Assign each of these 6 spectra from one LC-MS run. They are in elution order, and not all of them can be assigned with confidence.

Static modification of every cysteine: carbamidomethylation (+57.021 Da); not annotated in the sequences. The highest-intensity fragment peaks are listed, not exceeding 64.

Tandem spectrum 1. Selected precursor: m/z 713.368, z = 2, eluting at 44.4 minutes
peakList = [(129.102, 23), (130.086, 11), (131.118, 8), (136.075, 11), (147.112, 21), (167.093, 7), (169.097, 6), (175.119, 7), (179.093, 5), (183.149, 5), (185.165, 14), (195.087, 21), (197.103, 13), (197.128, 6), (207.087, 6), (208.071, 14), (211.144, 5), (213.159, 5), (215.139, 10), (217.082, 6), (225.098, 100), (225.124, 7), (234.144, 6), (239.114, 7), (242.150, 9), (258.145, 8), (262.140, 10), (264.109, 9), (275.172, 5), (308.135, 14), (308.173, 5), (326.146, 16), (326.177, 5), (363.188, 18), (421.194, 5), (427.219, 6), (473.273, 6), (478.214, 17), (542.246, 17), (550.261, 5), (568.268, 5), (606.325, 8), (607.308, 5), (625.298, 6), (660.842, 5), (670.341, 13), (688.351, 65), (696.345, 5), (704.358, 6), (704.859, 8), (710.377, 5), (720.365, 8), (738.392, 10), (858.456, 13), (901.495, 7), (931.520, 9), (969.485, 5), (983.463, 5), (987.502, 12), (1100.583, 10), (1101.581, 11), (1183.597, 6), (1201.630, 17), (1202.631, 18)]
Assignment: SHTLEGLPLDTDK - 0.99
Modifications: none; Elemental formula: C61H100N16O23; Neutral mass: 1424.721 Da
Explained peaks: 129.102 is y1-H2O | 130.086 is y1-NH3 | 147.112 is y1 | 183.149 is int LP-CO | 197.103 is a2 | 197.128 is int TL-H2O | 207.087 is b2-H2O | 211.144 is int LP | 215.139 is int TL | 217.082 is int DT | 225.098 is b2 | 239.114 is int HT | 262.140 is y2 | 308.135 is b3-H2O | 326.146 is b3 | 363.188 is y3 | 427.219 is int PLDT | 478.214 is y4 | 542.246 is int PLDTD | 550.261 is b5-H2O | 568.268 is b5 | 625.298 is b6 | 660.842 is y12-H2O²⁺ | 670.341 is y6-H2O | 688.351 is y6 | 704.358 is precursor-H2O²⁺ | 704.859 is precursor-H2O²⁺ iso1 | 720.365 is b7-H2O | 858.456 is y8 | 969.485 is y9-H2O | 987.502 is y9 | 1100.583 is y10 | 1101.581 is y10 iso1 | 1201.630 is y11 | 1202.631 is y11 iso1

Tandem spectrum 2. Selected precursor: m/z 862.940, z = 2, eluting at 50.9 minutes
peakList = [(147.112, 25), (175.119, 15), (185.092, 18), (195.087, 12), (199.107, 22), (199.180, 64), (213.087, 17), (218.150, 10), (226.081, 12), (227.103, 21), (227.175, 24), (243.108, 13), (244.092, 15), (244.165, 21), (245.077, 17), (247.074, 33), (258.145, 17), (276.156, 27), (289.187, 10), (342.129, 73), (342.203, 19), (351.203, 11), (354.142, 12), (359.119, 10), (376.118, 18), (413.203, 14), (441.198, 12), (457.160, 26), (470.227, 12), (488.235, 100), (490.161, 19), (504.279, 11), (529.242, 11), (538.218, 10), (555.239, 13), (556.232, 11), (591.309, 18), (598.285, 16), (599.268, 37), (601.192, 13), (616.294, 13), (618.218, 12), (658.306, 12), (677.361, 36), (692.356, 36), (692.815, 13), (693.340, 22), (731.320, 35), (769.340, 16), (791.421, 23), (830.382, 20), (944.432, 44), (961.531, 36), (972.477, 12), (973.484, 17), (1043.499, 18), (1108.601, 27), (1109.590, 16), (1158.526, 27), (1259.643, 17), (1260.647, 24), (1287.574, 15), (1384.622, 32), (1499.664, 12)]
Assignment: EIVSGMKYIQHTYR - 0.60; none of these - 0.40
Neutral mass: 1723.865 Da
Explained peaks: 175.119 is y1 | 342.203 is b3 | 692.356 is y11²⁺ | 1108.601 is y8

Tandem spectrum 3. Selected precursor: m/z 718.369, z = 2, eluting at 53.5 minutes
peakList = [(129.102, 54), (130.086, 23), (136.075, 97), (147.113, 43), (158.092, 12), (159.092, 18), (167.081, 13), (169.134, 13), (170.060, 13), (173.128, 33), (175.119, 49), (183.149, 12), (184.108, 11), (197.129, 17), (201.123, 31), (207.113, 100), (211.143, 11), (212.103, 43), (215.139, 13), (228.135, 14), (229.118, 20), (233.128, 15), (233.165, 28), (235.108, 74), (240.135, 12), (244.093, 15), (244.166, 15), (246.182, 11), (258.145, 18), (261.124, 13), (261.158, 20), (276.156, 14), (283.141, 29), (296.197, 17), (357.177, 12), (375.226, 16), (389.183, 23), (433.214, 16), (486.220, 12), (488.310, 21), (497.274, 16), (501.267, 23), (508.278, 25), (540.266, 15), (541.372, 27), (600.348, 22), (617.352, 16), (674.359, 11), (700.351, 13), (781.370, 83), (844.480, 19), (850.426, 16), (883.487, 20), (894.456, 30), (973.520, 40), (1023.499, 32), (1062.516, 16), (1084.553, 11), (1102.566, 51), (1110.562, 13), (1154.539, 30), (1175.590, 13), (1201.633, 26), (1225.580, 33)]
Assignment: AYVEENLELVEK - 0.99
Modifications: none; Elemental formula: C64H102N14O23; Neutral mass: 1434.723 Da
Explained peaks: 129.102 is y1-H2O | 130.086 is y1-NH3 | 136.075 is immonium Y | 147.113 is y1 | 207.113 is a2 | 235.108 is b2 | 258.145 is y2-H2O | 276.156 is y2 | 357.177 is int ENL | 375.226 is y3 | 486.220 is int EENL | 488.310 is y4 | 617.352 is y5 | 844.480 is y7 | 973.520 is y8 | 1084.553 is y9-H2O | 1102.566 is y9 | 1201.633 is y10

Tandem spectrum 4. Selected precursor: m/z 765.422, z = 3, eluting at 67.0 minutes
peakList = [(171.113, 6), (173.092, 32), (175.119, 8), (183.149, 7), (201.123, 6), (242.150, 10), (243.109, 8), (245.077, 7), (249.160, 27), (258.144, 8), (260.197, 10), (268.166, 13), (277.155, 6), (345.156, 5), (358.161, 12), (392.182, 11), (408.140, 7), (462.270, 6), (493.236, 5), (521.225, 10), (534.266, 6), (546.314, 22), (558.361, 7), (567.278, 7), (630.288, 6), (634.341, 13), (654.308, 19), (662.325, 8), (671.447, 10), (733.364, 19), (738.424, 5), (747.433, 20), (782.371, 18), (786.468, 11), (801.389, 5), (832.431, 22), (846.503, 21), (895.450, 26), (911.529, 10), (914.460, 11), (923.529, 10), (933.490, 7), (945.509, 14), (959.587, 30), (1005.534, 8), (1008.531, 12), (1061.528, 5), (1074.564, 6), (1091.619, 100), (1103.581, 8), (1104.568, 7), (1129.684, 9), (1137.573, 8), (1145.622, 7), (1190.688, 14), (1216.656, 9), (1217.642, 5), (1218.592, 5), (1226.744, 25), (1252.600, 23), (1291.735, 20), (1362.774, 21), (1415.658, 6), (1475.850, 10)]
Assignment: TAIGSFNGALATVPAHDLGAAVIK - 0.99
Modifications: none; Elemental formula: C103H168N28O31; Neutral mass: 2293.244 Da
Explained peaks: 173.092 is b2 | 242.150 is int AIG | 243.109 is int NGA | 258.144 is int IGS | 260.197 is y2 | 268.166 is b3-H2O | 462.270 is y9²⁺ | 534.266 is int PAHDL | 546.314 is y11²⁺ | 558.361 is y6 | 671.447 is y7 | 786.468 is y8 | 801.389 is b9-H2O | 923.529 is y9 | 1091.619 is y11 | 1104.568 is b12 | 1190.688 is y12 | 1291.735 is y13 | 1362.774 is y14 | 1475.850 is y15

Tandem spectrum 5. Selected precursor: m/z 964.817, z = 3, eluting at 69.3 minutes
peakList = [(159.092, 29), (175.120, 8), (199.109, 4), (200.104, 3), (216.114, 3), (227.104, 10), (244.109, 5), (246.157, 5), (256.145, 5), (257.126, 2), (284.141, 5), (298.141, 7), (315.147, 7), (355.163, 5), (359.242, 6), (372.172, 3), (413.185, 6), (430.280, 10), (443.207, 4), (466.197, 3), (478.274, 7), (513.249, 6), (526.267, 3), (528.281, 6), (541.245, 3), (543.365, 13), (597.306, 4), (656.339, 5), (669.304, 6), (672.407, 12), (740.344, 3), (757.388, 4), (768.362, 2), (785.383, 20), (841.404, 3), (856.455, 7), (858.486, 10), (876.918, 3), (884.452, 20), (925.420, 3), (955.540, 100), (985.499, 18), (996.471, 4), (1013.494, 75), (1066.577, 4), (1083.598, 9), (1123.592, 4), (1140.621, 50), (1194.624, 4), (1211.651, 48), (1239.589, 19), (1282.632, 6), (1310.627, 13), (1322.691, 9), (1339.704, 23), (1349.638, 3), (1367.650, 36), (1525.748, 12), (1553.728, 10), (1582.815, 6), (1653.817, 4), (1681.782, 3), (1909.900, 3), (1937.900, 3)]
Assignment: RELEQEVEPEAGWQAGQPWELALAR - 0.99
Modifications: none; Elemental formula: C128H194N36O41; Neutral mass: 2891.429 Da
Explained peaks: 159.092 is immonium W | 175.120 is y1 | 199.109 is int EP-CO | 200.104 is int QA | 216.114 is int GW-CO | 227.104 is int EP | 244.109 is int GW | 246.157 is y2 | 256.145 is int PW-CO | 257.126 is int QAG | 284.141 is int PW | 298.141 is int PEA | 315.147 is int WQ | 355.163 is int PEAG | 359.242 is y3 | 413.185 is int PWE | 430.280 is y4 | 443.207 is int AGWQ | 478.274 is y8²⁺ | 526.267 is int PWEL | 528.281 is b4 | 541.245 is int QPWE | 543.365 is y5 | 597.306 is int PWELA | 656.339 is b5 | 669.304 is int PEAGWQ | 672.407 is y6 | 757.388 is a6 | 768.362 is b6-NH3 | 785.383 is b6 | 841.404 is b14²⁺ | 856.455 is a7 | 858.486 is y7 | 876.918 is b15²⁺ | 884.452 is b7 | 955.540 is y8 | 985.499 is a8 | 996.471 is b8-NH3 | 1013.494 is b8 | 1066.577 is y9-NH3 | 1083.598 is y9 | 1123.592 is y10-NH3 | 1140.621 is y10 | 1194.624 is y11-NH3 | 1211.651 is y11 | 1239.589 is b10 | 1282.632 is a11 | 1310.627 is b11 | 1322.691 is y12-NH3 | 1349.638 is b12-H2O | 1367.650 is b12 | 1553.728 is b13 | 1582.815 is y14 | 1681.782 is b14 | 1909.900 is a17 | 1937.900 is b17

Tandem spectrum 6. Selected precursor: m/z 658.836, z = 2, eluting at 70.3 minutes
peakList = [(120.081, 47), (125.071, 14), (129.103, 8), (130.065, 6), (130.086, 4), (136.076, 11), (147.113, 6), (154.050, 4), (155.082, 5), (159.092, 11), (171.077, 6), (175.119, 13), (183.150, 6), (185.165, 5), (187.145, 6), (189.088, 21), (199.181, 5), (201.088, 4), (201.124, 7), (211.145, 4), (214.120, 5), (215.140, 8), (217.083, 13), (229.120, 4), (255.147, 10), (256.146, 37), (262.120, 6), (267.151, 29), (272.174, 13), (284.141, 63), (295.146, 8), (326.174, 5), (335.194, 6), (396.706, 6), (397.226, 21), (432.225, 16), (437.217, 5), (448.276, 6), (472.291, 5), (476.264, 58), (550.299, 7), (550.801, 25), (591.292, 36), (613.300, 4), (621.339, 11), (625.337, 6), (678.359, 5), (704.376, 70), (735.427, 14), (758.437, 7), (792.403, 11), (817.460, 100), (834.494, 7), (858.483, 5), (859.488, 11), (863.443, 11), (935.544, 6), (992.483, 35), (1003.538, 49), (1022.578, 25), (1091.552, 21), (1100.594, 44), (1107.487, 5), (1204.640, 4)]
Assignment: SEPWLLDGFPR - 0.99
Modifications: none; Elemental formula: C62H89N15O17; Neutral mass: 1315.657 Da
Explained peaks: 120.081 is immonium F | 159.092 is immonium W | 175.119 is y1 | 189.088 is a2 | 201.124 is int LD-CO | 217.083 is b2 | 229.120 is int LD | 255.147 is y2-NH3 | 256.146 is int PW-CO | 272.174 is y2 | 284.141 is int PW | 397.226 is int PWL | 476.264 is y4 | 550.801 is y9²⁺ | 591.292 is y5 | 613.300 is b5 | 625.337 is int PWLLD | 704.376 is y6 | 817.460 is y7 | 1003.538 is y8 | 1100.594 is y9

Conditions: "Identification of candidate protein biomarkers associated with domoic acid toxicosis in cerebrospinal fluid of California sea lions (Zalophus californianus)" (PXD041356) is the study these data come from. Sample origin: Zalophus californianus. Sample details: material: cerebrospinal fluid; setting: stranded animals in rehabilitation, collected post-mortem. Protein cleavage by trypsin. Recorded on Orbitrap Fusion Lumos.